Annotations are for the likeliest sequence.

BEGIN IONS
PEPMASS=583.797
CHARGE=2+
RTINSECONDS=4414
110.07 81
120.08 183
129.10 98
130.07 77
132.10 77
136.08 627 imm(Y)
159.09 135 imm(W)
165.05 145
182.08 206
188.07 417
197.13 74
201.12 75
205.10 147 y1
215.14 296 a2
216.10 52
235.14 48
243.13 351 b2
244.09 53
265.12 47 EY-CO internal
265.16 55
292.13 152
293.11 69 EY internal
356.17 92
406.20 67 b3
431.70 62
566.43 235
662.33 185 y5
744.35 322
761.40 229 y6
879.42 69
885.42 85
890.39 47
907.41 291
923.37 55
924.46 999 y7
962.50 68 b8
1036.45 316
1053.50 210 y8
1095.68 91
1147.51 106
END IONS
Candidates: {"LEYVERATW": "99%"}
Mods: none; Theoretical neutral mass: 1165.5768 Da; Intensity explained: 49%; Bonds covered: 5 of 8; From protein: Cullin-2 (CUL2, Q13617); Protein positions: 27-35; Species: Homo sapiens; Precursor neutral mass: 1165.579 Da

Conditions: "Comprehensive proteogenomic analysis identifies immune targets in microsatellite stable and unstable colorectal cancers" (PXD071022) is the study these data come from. This sample is of Homo sapiens origin. Sample details: material: primary tumor tissue (colon); clinical group: colorectal signet ring cell carcinoma; extract: HLA class I peptides (W6/32 immunoprecipitation). The samples were not digested with a protease. The mass spectrometer was Orbitrap Ascend.